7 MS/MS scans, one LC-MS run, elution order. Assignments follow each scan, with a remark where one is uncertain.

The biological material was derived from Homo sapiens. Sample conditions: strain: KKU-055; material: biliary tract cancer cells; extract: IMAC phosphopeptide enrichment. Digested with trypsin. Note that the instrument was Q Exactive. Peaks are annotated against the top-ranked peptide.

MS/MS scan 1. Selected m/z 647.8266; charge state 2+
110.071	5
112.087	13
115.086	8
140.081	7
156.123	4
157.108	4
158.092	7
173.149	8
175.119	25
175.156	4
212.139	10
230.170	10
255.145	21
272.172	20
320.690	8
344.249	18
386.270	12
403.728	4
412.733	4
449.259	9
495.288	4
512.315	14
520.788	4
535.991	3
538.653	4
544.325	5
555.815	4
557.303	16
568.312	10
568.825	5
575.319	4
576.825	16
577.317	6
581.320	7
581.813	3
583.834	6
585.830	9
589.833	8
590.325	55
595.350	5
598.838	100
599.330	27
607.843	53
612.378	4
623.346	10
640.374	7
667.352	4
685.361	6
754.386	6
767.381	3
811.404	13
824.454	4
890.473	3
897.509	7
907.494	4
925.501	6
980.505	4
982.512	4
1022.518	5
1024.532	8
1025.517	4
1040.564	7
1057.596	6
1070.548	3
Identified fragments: 112.087 = R-NH3 immonium, 157.108 = y1-H2O, 158.092 = y1-NH3, 175.119 = y1, 230.170 = whole tag, 255.145 = y2-NH3, 272.172 = y2, 320.690 = b4-H3PO4 2+, 386.270 = b1, 412.733 = b6-H3PO4 2+, 512.315 = b3-H3PO4, 557.303 = y5, 598.838 = p-H3PO4 2+, 640.374 = b4-H3PO4, 667.352 = y6-H2O, 685.361 = y6, 754.386 = y7-H3PO4, 811.404 = y8-H3PO4, 824.454 = b6-H3PO4, 925.501 = b7-H3PO4
Rank 1: [+229.1629]-RGS[+79.9663]QPSTPR (0.99)
Theoretical neutral mass: 1293.6394 Da | Precursor error: -0.5 ppm | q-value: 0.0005 | Protein match: RNA-binding E3 ubiquitin-protein ligase MEX3C (MEX3C, Q5U5Q3) | Residues: 535-543

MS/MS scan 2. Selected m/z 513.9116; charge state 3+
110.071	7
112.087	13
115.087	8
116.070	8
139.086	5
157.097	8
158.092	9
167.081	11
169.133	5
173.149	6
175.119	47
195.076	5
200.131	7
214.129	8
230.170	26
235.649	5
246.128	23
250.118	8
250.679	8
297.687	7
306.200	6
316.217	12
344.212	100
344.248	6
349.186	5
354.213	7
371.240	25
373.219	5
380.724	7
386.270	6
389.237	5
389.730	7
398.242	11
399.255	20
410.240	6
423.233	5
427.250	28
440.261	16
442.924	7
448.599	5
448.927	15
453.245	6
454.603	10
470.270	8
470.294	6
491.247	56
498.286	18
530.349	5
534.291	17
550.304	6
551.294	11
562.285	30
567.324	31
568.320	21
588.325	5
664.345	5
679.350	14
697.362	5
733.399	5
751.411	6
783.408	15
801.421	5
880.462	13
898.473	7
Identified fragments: 112.087 = R-NH3 immonium, 158.092 = y1-NH3, 175.119 = y1, 230.170 = whole tag, 316.217 = a1, 344.212 = b1, 354.213 = y3-NH3, 371.240 = y3, 427.250 = b2-CH4SO, 440.261 = y4-H3PO4, 491.247 = b2, 498.286 = b3-CH4SO, 534.291 = a3, 562.285 = b3, 568.320 = y5-H3PO4, 783.408 = y7-H3PO4, 880.462 = y8-H3PO4
Rank 1: [+229.1629]-NM[+15.9949]APSQQS[+79.9663]PVR (0.95)
Theoretical neutral mass: 1538.7115 Da | Precursor error: +0.9 ppm | Protein match: Abl interactor 2 (ABI2, Q9NYB9) | Residues: 220-230

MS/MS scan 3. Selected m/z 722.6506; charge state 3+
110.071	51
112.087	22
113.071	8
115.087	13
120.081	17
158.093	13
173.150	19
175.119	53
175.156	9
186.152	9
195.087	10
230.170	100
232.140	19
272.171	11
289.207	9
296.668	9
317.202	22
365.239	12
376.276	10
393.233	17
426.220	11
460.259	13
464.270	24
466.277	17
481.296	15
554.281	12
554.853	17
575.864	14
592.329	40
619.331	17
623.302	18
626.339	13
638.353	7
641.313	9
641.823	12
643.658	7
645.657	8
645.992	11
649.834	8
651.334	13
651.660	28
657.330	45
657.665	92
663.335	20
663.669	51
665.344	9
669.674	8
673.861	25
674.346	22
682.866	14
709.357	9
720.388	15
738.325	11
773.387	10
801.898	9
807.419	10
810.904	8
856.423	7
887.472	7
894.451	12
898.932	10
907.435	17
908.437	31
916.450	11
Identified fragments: 110.071 = H immonium, 112.087 = R-NH3 immonium, 120.081 = F immonium, 158.093 = y1-NH3, 175.119 = y1, 230.170 = whole tag, 232.140 = y2, 289.207 = a1, 317.202 = b1, 426.220 = y4, 464.270 = b2, 554.281 = y5, 592.329 = b3, 623.302 = y6-H3PO4, 674.346 = b10-H3PO4 2+, 720.388 = b4, 738.325 = y7-H3PO4, 807.419 = b5, 894.451 = b6
Rank 1: [+229.1629]-SFQQSSLS[+79.9663]RDS[+79.9663]QGHGR (0.90); or [+229.1629]-SFQQSS[+79.9663]LSRDS[+79.9663]QGHGR (0.10)
Same sequence; the site is what is uncertain.
Theoretical neutral mass: 2164.9255 Da | Precursor error: +2.1 ppm | Protein match: Matrin-3 (MATR3, P43243) | Residues: 4-19

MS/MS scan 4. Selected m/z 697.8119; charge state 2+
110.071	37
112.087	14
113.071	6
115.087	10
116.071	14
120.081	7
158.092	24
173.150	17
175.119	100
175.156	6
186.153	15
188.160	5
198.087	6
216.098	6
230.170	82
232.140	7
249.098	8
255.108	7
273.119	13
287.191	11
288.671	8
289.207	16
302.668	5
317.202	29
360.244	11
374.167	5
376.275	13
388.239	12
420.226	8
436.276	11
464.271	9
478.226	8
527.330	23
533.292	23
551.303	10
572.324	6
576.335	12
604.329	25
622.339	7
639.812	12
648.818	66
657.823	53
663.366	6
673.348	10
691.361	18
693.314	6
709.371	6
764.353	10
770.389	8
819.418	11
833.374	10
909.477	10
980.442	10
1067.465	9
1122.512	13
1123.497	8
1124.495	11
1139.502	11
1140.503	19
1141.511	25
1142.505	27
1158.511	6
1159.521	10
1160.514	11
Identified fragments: 112.087 = R-NH3 immonium, 120.081 = F immonium, 158.092 = y1-NH3, 175.119 = y1, 198.087 = int SQ-H2O, 216.098 = int SQ, 230.170 = whole tag, 273.119 = y2-NH3, 289.207 = a1, 317.202 = b1, 374.167 = y3-NH3, 436.276 = a2, 464.271 = b2, 478.226 = y4, 533.292 = b3-H3PO4, 604.329 = b4-H3PO4, 648.818 = p-H3PO4 2+, 691.361 = b5-H3PO4, 693.314 = y6, 764.353 = y7, 819.418 = b6-H3PO4, 833.374 = y8-H3PO4, 980.442 = y9-H3PO4
Rank 1: [+229.1629]-SFS[+79.9663]ASQSTDR (0.75); or [+229.1629]-SFSAS[+79.9663]QSTDR (0.20)
Same sequence; the site is what is uncertain.
Protein match: Zinc finger and BTB domain-containing protein 21 (ZBTB21, Q9ULJ3) | Residues: 409-418

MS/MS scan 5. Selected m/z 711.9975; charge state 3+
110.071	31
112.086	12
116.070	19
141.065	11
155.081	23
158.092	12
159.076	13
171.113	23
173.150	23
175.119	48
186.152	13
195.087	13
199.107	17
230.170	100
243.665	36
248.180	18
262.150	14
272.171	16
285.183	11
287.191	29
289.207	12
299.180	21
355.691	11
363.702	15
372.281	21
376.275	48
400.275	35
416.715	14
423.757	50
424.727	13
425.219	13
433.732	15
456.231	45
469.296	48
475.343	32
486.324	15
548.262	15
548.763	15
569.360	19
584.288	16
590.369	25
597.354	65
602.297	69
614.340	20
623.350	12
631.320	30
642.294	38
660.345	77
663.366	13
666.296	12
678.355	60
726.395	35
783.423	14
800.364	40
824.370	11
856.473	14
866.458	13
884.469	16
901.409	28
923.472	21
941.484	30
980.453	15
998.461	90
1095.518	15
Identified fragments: 110.071 = H immonium, 112.086 = R-NH3 immonium, 141.065 = int GT-H2O, 155.081 = int GP, 158.092 = y1-NH3, 159.076 = int GT, 171.113 = int PT-CO, 175.119 = y1, 195.087 = int GH, 199.107 = int PT, 230.170 = whole tag, 262.150 = y2, 287.191 = b1, 372.281 = a2, 400.275 = b2, 456.231 = y4, 469.296 = b3-H3PO4, 548.262 = y11 2+, 548.763 = y11 2+ 13C, 597.354 = b4-H3PO4, 642.294 = y6, 726.395 = b5-H3PO4, 783.423 = b6-H3PO4, 800.364 = y8, 824.370 = b5, 884.469 = b7-H3PO4, 901.409 = y9, 941.484 = b8-H3PO4, 998.461 = y10, 1095.518 = y11
Rank 1: [+229.1629]-GLS[+79.9663]QEGTGPPTSAGEGHSR (0.99)
Theoretical neutral mass: 2132.9691 Da | Precursor error: +0.7 ppm | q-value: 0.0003 | Protein match: E3 ubiquitin-protein ligase RNF213 (RNF213, Q63HN8) | Residues: 215-233

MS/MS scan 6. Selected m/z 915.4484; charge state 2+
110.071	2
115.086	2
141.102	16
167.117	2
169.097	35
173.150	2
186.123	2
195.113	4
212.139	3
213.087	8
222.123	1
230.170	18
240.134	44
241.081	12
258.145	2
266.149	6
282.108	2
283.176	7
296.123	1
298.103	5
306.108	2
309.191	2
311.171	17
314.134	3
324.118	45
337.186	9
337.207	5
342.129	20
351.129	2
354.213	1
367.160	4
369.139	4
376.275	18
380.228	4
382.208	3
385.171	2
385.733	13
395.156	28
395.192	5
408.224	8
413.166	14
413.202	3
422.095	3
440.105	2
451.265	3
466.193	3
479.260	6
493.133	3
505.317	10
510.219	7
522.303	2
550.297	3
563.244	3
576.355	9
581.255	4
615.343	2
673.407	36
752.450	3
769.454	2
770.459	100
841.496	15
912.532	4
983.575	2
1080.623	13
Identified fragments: 141.102 = int AP-CO, 167.117 = int PP-CO, 169.097 = int AP, 195.113 = int PP, 230.170 = whole tag, 240.134 = int APA, 241.081 = b2-H3PO4, 266.149 = int APP, 311.171 = int APAA, 337.186 = int PAAP, 342.129 = b3-H3PO4, 376.275 = y1, 395.192 = int PPAE, 408.224 = int PAAPA, 413.166 = b4-H3PO4, 422.095 = b3-H2O, 440.105 = b3, 479.260 = int PAAPAA, 493.133 = b4-H2O, 505.317 = y2, 510.219 = b5-H3PO4, 576.355 = y3, 581.255 = b6-H3PO4, 673.407 = y4, 752.450 = y5-H2O, 770.459 = y5, 841.496 = y6, 912.532 = y7, 983.575 = y8, 1080.623 = y9
Rank 1: [+42.0106]-S[+79.9663]ETAPAAPAAAPPAEK[+229.1629] (0.85); or [+42.0106]-SET[+79.9663]APAAPAAAPPAEK[+229.1629] (0.15)
Same sequence; the site is what is uncertain.
Theoretical neutral mass: 1828.8811 Da | Precursor error: +0.6 ppm | Protein match: Histone H1.2 (H1-2, P16403) | Residues: 2-17

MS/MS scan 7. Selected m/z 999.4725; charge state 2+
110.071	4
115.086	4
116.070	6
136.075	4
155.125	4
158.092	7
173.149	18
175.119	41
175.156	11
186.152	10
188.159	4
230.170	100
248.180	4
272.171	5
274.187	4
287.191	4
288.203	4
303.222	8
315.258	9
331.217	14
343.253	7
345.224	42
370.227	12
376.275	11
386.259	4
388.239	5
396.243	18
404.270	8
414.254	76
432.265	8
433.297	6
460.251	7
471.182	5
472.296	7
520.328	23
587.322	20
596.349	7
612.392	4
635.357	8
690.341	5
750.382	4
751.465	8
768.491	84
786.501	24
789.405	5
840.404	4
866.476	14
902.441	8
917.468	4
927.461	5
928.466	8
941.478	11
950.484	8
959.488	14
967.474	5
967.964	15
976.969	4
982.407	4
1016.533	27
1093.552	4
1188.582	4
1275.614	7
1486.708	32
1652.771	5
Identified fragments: 158.092 = y1-NH3, 175.119 = y1, 230.170 = whole tag, 274.187 = y2, 303.222 = a1, 331.217 = b1, 345.224 = y3, 414.254 = b2-H3PO4, 460.251 = y4, 471.182 = int PNSGD, 690.341 = y6, 789.405 = y7, 917.468 = y8, 950.484 = p-H3PO4 2+, 982.407 = b7, 1016.533 = y9, 1188.582 = y11, 1275.614 = y12, 1486.708 = y14
Rank 1: [+229.1629]-TT[+79.9663]PNSGDVQVTEDAVR (0.98)
Theoretical neutral mass: 1996.9306 Da | Precursor error: -0.1 ppm | Protein match: General transcription factor IIF subunit 1 (GTF2F1, P35269) | Residues: 445-460